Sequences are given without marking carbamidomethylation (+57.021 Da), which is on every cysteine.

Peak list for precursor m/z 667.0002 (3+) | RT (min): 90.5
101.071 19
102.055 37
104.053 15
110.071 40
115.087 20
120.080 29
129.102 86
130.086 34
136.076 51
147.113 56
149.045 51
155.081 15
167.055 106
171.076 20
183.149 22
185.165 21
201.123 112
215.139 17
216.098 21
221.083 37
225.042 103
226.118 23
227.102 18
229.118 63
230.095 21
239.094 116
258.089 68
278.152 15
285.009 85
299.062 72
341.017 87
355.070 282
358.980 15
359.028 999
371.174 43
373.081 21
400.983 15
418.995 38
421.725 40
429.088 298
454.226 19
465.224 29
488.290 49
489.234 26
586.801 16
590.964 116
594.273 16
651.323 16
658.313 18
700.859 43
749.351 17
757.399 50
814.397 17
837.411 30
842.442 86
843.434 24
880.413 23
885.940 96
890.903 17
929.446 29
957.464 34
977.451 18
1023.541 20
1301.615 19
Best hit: VEPCIVESKDPQEPIMK [99%]
Modifications: only the fixed ones
Precursor mass error: -0.7 ppm
Intensity explained: 25%
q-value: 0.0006
Protein match: Delta-1-pyrroline-5-carboxylate dehydrogenase, mitochondrial (ALDH4A1, P30038)
Position in protein: 429-445
Specificity: one end was not made by the enzyme
Order not shown by the fragments: V1-E2, S8-K9, P11-E13, P14-I15
What each peak is:
101.071 19 Q immonium
102.055 37 E immonium
104.053 15 M immonium
110.071 40 ?
115.087 20 ?
120.080 29 ?
129.102 86 y1-H2O
130.086 34 y1-NH3
136.076 51 ?
147.113 56 y1
149.045 51 ?
155.081 15 ?
167.055 106 ?
171.076 20 ?
183.149 22 ?
185.165 21 ?
201.123 112 a2
215.139 17 ?
216.098 21 ?
221.083 37 ?
225.042 103 ?
226.118 23 ?
227.102 18 ?
229.118 63 b2
230.095 21 ?
239.094 116 ?
258.089 68 ?
278.152 15 y2
285.009 85 ?
299.062 72 ?
341.017 87 ?
355.070 282 ?
358.980 15 ?
359.028 999 ?
371.174 43 ?
373.081 21 ?
400.983 15 ?
418.995 38 ?
421.725 40 y7 2+
429.088 298 ?
454.226 19 ?
465.224 29 ?
488.290 49 y4
489.234 26 ?
586.801 16 y10 2+
590.964 116 y15 3+
594.273 16 ?
651.323 16 y11 2+
658.313 18 ?
700.859 43 y12 2+
749.351 17 ?
757.399 50 y13 2+
814.397 17 ?
837.411 30 y14 2+
842.442 86 y7
843.434 24 ?
880.413 23 ?
885.940 96 y15 2+
890.903 17 ?
929.446 29 ?
957.464 34 y8
977.451 18 ?
1023.541 20 ?
1301.615 19 ?

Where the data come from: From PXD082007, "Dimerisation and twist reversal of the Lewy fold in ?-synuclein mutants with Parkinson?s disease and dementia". Derived from Homo sapiens. Recorded for this sample: material: brain; extract: sarkosyl-insoluble fraction; method: label-free LC-MS/MS, Q Exactive Plus. Enzyme: trypsin. Fragmentation = HCD.